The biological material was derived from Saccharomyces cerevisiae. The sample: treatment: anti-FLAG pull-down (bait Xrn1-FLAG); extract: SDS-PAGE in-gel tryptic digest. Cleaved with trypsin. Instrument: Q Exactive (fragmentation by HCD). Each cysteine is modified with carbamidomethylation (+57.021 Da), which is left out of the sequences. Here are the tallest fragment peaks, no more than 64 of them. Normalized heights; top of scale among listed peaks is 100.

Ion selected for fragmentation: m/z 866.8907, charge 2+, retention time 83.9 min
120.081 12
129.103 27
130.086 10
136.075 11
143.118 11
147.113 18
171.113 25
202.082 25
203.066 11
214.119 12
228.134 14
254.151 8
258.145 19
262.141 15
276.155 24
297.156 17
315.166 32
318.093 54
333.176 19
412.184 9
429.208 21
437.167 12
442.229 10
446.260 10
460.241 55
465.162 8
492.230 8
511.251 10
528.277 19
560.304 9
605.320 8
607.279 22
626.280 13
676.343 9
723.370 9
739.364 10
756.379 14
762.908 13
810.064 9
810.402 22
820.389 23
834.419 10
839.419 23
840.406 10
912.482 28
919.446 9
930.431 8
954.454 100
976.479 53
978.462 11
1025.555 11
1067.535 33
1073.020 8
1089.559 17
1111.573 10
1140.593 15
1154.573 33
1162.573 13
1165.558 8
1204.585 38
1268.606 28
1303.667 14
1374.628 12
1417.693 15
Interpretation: SDDFNSLSGSYNLADK
Assignment confidence: 99%
Modified residues: none
Elemental formula: C73H109N19O30
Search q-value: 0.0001
Species: Saccharomyces cerevisiae
Residues whose order the peaks leave open: S1-D2, S8-G9
Assigned peaks:
- y9, 954.454
- b3, 318.093
- y10, 1067.535
- y11, 1154.573
- y3-H2O, 315.166
- y12, 1268.606
- y1-H2O, 129.103
- y7, 810.402
- y3, 333.176
- int. LSG, 258.145
- y1, 147.113
- y2, 262.141
- a4, 437.167
- F immonium, 120.081
- Y immonium, 136.075
- b2, 203.066
- y4, 446.260
- y1-NH3, 130.086
- y5, 560.304
- y6, 723.370
- b4, 465.162
Likely interfering peptide: NSLNVDIGVNVM(ox)PSEK (2+, m/z 866.43): b2 202.082, y2 276.155, b4 429.208, y4 460.241, b5 528.277, y5 607.279, y7 820.389, b9 912.482, y9 976.479, y10 1089.559, y11 1204.585, y13 1417.693